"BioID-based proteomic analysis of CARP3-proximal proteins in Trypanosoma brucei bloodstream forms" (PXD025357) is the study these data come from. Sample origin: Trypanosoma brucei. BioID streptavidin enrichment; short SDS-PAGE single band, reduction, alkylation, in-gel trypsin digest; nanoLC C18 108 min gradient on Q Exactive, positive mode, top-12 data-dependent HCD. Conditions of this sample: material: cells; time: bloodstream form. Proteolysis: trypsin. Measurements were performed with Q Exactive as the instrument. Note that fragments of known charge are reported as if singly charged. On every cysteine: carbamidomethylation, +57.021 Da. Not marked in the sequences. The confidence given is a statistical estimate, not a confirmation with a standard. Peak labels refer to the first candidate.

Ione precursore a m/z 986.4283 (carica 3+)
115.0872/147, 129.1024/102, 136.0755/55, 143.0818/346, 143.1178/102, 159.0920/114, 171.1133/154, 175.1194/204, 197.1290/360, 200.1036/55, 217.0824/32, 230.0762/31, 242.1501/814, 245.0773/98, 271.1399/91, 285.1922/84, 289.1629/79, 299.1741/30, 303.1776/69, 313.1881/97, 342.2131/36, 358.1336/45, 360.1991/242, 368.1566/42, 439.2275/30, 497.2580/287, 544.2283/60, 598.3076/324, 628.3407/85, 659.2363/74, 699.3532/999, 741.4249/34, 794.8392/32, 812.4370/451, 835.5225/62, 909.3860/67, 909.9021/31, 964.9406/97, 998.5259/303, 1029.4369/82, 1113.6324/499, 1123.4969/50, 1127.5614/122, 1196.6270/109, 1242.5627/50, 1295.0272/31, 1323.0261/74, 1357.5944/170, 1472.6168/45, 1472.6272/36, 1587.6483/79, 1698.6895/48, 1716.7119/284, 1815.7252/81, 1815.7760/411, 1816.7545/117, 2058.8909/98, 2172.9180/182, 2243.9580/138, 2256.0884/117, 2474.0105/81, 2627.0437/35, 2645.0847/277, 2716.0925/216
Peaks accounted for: y1 +R = 175.1194 | y2 +N = 289.1629 | y3 +A = 360.1991 | y4 +H = 497.2580 | y5 +T = 598.3076 | y6 +T = 699.3532 | y7 +I = 812.4370 | y8 +W = 998.5259 | y9 +E = 1127.5614 | y10 +D = 1242.5627 | y11 +D = 1357.5944 | y12 +D = 1472.6272 | y13 +D = 1587.6483 | y14 +E = 1716.7119 | y15 +V = 1815.7760 | y16²⁺ +I = 964.9406 | y17²⁺ +E = 1029.4369 | y18 +D = 2172.9180 | y19 +A = 2243.9580 | y21 +DD = 2474.0105 | y23 +GN = 2645.0847 | y23²⁺ = 1323.0261 | y24 +A = 2716.0925 | b2 +AA = 143.0818 | b3 +V = 242.1501 | b4 +A = 313.1881 | y23-H2O = 2627.0437 | b17-NH3 = 1698.6895 | a2 = 115.0872 | a4 = 285.1922 | internal AV-CO = 143.1178 | internal AV = 171.1133 | internal DE-CO = 217.0824 | internal ND = 230.0762 | internal DE = 245.0773 | internal AGND = 358.1336 | immonium W = 159.0920
ID: AAVAGNDDADEIVEDDDDEWITTHANR
Certainty: 99%
Monoisotopic mass: 2956.2595 Da | Precursor mass error: +1.2 ppm | Matched intensity: 75% | Bond coverage: 23 of 26 | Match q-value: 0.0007 | From protein: Autophagocytosis associated protein, putative (25N14.320, Q586I8) | Position in protein: 82-108 | Observed mass: 2956.263 Da | Stretches of unproven order: G5-N6